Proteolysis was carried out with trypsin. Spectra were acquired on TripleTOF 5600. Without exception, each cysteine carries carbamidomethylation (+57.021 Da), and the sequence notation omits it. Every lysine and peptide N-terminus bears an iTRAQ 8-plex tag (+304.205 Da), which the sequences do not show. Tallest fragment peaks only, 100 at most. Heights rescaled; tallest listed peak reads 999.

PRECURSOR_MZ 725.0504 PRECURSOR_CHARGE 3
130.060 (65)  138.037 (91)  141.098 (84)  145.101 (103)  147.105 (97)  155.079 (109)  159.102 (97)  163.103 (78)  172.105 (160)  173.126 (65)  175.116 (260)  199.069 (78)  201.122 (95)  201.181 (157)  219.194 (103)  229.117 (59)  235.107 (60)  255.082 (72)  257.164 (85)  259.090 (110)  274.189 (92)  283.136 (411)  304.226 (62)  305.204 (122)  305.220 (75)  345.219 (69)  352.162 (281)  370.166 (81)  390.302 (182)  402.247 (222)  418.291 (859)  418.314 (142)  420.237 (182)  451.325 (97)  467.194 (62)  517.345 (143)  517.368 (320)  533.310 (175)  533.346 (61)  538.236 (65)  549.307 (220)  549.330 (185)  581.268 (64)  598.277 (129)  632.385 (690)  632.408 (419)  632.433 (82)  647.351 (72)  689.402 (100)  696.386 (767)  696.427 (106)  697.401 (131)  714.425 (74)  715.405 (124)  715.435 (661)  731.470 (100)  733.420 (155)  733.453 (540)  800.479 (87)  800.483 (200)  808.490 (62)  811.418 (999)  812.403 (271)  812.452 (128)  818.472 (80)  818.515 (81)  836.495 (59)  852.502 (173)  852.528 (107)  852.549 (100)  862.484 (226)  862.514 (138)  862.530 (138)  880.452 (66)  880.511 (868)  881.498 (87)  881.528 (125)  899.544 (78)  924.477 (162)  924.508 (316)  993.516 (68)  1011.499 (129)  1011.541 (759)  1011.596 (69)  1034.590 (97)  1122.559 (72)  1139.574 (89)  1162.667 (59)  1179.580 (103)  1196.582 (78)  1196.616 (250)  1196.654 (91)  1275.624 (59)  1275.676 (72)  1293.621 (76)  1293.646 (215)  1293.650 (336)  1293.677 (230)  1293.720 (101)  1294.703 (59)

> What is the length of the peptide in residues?
A total of 17 residues.

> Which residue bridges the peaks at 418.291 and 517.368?
Subtraction gives 99.077, which matches the residue mass of valine (V) (99.068).

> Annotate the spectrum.
175.12 -> y1 | 274.19 -> y2 | 345.22 -> y3 | 402.25 -> y4 | 549.31 -> y5 | 696.39 -> y6 | 811.42 -> y7 | 924.51 -> y8 | 1011.54 -> y9 | 1139.57 -> y10 | 1196.62 -> y11 | 1293.65 -> y12 | 418.29 -> b1 | 517.37 -> b2 | 632.39 -> b3 | 733.45 -> b4 | 880.51 -> b5 | 1034.59 -> b7 | 257.16 -> y2-NH3 | 993.52 -> y9-H2O | 1122.56 -> y10-NH3 | 1179.58 -> y11-NH3 | 1275.62 -> y12-H2O | 715.44 -> b4-H2O | 862.48 -> b5-H2O | 390.30 -> a1 | 201.12 -> SI internal | 229.12 -> ID internal | 467.19 -> DFFG internal

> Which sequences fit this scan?
LVDTFPGQSIDFFGAVR, secure